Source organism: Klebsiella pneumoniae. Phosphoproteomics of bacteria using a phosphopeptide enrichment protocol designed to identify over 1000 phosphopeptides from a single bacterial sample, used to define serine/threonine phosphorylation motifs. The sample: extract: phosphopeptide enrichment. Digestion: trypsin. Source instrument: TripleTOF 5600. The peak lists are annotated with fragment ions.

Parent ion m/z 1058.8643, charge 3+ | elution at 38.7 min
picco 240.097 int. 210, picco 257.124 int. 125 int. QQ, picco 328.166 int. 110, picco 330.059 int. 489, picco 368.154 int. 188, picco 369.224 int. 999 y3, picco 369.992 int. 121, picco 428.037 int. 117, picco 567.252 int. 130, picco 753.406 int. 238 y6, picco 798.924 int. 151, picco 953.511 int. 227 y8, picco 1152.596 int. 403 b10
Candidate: LAQQQQQAQQQQWAQTQAQTVQQQPPR
Estimated confidence: 60%
Precursor neutral mass: 3173.571 Da